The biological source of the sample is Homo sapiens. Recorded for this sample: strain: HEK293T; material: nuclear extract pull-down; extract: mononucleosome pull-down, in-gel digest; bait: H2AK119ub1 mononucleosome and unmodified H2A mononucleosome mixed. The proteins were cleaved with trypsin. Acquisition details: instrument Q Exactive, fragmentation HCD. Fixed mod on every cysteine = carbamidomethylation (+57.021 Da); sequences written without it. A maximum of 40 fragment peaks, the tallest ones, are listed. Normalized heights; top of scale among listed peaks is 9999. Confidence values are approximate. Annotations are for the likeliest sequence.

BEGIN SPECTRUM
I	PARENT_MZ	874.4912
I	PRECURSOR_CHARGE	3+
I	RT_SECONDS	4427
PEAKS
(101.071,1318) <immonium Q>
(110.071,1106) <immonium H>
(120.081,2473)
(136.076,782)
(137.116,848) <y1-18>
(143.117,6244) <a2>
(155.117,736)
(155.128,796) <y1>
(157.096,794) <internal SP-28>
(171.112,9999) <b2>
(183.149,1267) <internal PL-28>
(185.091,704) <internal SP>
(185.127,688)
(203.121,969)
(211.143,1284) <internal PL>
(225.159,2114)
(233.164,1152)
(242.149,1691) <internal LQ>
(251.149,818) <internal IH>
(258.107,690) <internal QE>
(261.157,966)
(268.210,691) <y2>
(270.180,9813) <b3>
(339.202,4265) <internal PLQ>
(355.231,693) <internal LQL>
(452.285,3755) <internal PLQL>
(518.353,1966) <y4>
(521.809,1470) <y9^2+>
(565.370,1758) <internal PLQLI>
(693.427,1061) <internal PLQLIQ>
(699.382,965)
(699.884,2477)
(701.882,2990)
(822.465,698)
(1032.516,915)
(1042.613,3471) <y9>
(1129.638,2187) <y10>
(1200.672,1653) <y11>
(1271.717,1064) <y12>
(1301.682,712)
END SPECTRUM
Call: AVVMPLQLIQEQAASPNAEIHILK(+8.01) (0.90)
PTMs: a heavy SILAC label on K24 | Precursor mass error: +0.6 ppm | Cleavages seen: 9 of 23 | Species: Homo sapiens | Precursor neutral mass: 2620.452 Da | Order not fixed by the main ion series: A1-V2, M4-Q12, P16-I20, H21-I22